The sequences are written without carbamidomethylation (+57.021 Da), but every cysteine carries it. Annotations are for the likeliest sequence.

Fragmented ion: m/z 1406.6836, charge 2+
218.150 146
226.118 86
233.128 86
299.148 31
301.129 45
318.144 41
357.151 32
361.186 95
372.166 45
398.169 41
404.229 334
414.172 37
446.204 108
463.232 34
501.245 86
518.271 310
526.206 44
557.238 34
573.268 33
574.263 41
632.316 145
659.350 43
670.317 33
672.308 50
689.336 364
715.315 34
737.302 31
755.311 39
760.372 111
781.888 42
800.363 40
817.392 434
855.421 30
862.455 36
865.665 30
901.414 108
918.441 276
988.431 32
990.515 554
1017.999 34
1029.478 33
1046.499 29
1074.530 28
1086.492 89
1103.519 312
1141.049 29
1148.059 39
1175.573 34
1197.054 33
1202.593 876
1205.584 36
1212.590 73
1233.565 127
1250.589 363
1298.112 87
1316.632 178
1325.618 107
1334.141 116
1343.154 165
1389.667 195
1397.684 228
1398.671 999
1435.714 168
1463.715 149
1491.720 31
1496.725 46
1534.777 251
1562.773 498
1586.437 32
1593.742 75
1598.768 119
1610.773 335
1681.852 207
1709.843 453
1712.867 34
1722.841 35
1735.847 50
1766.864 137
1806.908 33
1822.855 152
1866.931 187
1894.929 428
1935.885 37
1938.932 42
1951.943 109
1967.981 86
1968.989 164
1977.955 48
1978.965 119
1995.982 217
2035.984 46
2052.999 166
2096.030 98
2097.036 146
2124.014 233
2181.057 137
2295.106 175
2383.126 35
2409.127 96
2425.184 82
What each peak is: -
Sequence: unknown
Neutral mass: 2811.353 Da

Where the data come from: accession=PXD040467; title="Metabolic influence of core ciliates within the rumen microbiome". Taxonomy: Bos taurus. Recorded for this sample: material: rumen fluid; extract: SDS lysate, in-gel tryptic digest. Enzymatic digestion was performed using trypsin. MS/MS acquired on Q Exactive HF.